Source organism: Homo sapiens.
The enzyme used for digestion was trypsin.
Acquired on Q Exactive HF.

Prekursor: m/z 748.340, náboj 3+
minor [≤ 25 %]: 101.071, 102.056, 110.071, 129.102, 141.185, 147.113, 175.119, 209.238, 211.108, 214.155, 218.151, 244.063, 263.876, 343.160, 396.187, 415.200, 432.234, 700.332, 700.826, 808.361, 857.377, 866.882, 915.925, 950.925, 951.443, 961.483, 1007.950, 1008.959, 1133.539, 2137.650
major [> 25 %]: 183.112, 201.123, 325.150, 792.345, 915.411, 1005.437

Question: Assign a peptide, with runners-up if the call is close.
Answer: EVNAVDSEHEKNVMNDAWR [confident, 99%]

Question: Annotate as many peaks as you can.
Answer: 201.123 = a2, 915.411 = y15++, 1005.437 = y8, 792.345 = y6, 325.150 = b3-H2O, 211.108 = b2-H2O, 396.187 = b4-H2O, 102.056 = a1, 1133.539 = y9, 1007.950 = y17++, 110.071 = Imm-H, 808.361 = y13++, 857.377 = y14-NH3++, 432.234 = y3, 950.925 = y16++, 700.332 = y11++, 175.119 = y1, 343.160 = b3

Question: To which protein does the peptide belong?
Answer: Insulin-degrading enzyme (IDE, P14735), residues 182 to 200.

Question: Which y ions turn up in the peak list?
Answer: y1, y3, y6, y8, y9, y11, y13, y15, y16 and y17.

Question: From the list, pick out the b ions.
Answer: b3.

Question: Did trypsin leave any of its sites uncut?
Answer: missed=1; after K11.